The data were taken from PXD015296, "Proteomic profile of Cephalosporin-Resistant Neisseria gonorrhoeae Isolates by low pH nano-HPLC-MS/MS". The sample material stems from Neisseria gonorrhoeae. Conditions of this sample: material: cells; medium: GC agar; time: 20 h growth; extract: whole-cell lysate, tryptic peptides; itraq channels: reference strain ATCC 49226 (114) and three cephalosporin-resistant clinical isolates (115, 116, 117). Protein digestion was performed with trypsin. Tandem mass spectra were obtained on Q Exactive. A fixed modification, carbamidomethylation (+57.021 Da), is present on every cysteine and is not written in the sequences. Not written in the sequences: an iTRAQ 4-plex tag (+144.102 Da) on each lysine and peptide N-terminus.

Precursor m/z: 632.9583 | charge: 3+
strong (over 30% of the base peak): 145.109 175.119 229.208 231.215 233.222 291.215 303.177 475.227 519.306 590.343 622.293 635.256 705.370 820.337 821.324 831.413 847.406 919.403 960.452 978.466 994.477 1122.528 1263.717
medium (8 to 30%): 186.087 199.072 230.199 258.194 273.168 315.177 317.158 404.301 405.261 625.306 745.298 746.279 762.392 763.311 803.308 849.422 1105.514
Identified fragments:
| m/z | ion |
|---|---|
| 175.12 | y1 |
| 303.18 | y3 |
| 475.23 | y5 |
| 635.26 | y6 |
| 763.31 | y7 |
| 820.34 | y8 |
| 919.40 | y9 |
| 258.19 | b1 |
| 405.26 | b2 |
| 519.31 | b3 |
| 590.34 | b4 |
| 705.37 | b5 |
| 762.39 | b6 |
| 849.42 | b7 |
| 978.47 | b8 |
| 803.31 | y8-NH3 |
| 831.41 | b7-H2O |
| 960.45 | b8-H2O |
| 230.20 | a1 |
| 186.09 | internal-NA |
| 145.11 | intact tag |
Top hit: IFNADGSEVGQCGN(+0.98)GAR
Probability correct: 0.98
Elemental formula: C74[13C]3H121N24[15N]O29S | Error: -1.2 ppm | Cleavages seen: 14 of 16 | Protein: Diaminopimelate epimerase (dapF, A0A1D3HSA7) | Stretches of unproven order: G13-N14, G15-A16